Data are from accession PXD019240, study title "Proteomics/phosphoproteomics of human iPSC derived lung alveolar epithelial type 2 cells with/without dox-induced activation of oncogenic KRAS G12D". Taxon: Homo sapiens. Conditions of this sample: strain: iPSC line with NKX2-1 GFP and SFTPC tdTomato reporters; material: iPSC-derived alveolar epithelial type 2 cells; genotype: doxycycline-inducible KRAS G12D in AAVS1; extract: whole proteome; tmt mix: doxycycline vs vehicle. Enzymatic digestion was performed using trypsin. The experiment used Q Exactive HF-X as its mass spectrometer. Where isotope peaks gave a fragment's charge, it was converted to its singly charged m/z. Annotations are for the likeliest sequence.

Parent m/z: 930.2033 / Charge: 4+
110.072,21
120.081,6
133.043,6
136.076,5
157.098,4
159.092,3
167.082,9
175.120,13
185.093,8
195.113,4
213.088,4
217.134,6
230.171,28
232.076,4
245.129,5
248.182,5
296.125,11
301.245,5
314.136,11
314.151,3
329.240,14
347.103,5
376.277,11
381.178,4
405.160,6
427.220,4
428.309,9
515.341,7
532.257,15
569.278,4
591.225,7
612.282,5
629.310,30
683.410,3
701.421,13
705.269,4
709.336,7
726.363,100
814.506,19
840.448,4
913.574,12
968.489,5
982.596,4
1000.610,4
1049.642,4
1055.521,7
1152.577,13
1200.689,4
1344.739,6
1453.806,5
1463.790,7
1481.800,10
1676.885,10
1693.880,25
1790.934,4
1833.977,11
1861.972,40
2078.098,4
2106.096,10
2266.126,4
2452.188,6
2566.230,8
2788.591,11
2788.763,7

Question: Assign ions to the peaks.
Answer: 175.12 y1 +R | 532.26 y4 +PME | 629.31 y5 +P | 726.36 y6 +P | 968.49 y8 +EL | 1055.52 y9 +S | 1152.58 y10 +P | 329.24 b1 +(tmt)-V | 428.31 b2 +V | 515.34 b3 +S | 701.42 b4 +W | 814.51 b5 +L | 913.57 b6 +V | 1000.61 b7 +S | 1200.69 b9 +AE | 1344.74 b11 +GS | 1481.80 b12 +H | 1693.88 b14 +PD | 1790.93 b15 +P | 1861.97 b16 +A | 2106.10 b18 +PF | 2266.13 b19 +C(cam) | 2452.19 b21 +AD | 2566.23 b22 +N | 612.28 y5-NH3 | 709.34 y6-NH3 | 683.41 b4-H2O | 982.60 b7-H2O | 1463.79 b12-H2O | 301.25 a1 | 1453.81 a12 | 1833.98 a16 | 2078.10 a18 | 157.10 internal PS-CO | 167.08 internal PS-H2O | 185.09 internal PS | 195.11 internal PP | 213.09 internal PD | 217.13 internal PF-CO | 232.08 internal C(cam)A | 245.13 internal PF | 296.13 internal PSE-H2O | 314.14 internal PSE | 347.10 internal C(cam)AD | 381.18 internal PDPA | 405.16 internal PFC(cam) | 427.22 internal PSEL | 591.23 internal PFC(cam)AD | 705.27 internal PFC(cam)ADN | 110.07 imm. H | 120.08 imm. F | 133.04 imm. C(cam) | 159.09 imm. W | 230.17 whole tag

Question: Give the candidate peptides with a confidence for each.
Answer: (tmt)-VVSWLVSAEGSHPDPAPFC(cam)ADNPSELPPPMER (99%)

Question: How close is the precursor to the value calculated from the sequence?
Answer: Theoretical m/z = 930.2024, thus error = +0.9 ppm.

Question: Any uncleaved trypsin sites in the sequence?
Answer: No missed sites.

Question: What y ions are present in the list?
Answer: y1, y4, y5, y6, y8, y9 and y10.